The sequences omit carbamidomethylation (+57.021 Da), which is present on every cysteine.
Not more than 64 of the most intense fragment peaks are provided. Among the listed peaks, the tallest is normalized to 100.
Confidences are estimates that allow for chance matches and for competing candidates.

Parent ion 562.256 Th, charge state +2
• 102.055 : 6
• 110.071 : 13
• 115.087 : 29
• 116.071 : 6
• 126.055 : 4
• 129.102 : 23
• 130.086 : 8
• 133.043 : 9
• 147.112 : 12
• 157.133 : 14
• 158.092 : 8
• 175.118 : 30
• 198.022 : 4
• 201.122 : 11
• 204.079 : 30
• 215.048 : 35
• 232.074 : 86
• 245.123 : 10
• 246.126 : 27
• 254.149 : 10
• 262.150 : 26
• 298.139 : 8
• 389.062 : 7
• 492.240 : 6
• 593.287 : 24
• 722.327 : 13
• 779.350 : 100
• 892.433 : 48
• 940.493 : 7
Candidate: ACIGETTESR 0.99
Modified residues: only the fixed ones
Explained intensity: 64%
Backbone bonds with an ion: 7 of 9
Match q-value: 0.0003
From protein: Complement component C7 (C7, A0ABK0M8W6)
Residues whose order the peaks leave open: A1-C2, T7-E8
Annotated peaks: y1 175.118; y2 262.150; y4 492.240; y5 593.287; y6 722.327; y7 779.350; y8 892.433; b2 232.074; y1-NH3 158.092; y2-NH3 245.123; a2 204.079; Imm-E 102.055; Imm-C(cam) 133.043

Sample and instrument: The specimen is from Rattus norvegicus. Experimental condition: method: nanoLC-MS/MS, data-dependent acquisition, label-free. Cleavage enzyme: trypsin.